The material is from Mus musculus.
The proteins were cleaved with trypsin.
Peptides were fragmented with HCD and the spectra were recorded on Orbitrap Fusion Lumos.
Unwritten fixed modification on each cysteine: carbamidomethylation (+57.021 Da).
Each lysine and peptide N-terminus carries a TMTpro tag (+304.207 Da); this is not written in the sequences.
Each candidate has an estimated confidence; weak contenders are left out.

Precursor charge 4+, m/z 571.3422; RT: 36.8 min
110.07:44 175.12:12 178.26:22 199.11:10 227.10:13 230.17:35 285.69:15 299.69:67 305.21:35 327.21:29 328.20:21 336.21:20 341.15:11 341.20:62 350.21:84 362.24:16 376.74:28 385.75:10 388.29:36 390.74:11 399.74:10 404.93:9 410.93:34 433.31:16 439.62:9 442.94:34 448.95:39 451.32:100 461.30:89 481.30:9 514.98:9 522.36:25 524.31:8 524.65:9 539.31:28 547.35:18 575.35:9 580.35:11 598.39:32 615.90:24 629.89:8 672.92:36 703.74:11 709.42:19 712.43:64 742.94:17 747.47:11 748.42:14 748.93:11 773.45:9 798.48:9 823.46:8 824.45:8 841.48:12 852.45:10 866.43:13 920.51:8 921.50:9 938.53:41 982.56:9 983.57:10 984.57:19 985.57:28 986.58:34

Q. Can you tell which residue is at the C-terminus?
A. K = lysine.

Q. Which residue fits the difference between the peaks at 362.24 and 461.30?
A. The distance between the peaks is 99.06, which fits the residue mass of valine (V), 99.07.

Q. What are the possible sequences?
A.
- GVHTVKNPENFK, probability 0.99

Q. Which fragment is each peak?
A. 451.32 = y1, 461.30 = b2, 350.21 = b4++, 299.69 = b3++, 712.43 = y3, 341.20 = b4-H2O++, 110.07 = imm(H), 938.53 = y5, 448.95 = b7+++, 672.92 = b7++, 305.21 = cleaved tag, 410.93 = b6+++, 598.39 = y2, 615.90 = b6++, 547.35 = int(KN), 742.94 = y7++, 433.31 = a2, 362.24 = b1, 227.10 = int(PE), 841.48 = y4, 341.15 = int(NPE), 390.74 = b5-H2O++, 747.47 = int(TVKN), 580.35 = b3-H2O, 199.11 = int(PE-CO), 399.74 = b5++, 798.48 = b5, 524.65 = b9+++ isotope, 481.30 = b8+++, 921.50 = y5-NH3, 773.45 = int(KNPE), 824.45 = y4-NH3, 823.46 = y4-H2O, 524.31 = b9+++, 920.51 = y5-H2O

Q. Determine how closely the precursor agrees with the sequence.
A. Expected m/z 571.3414; deviation +1.4 ppm.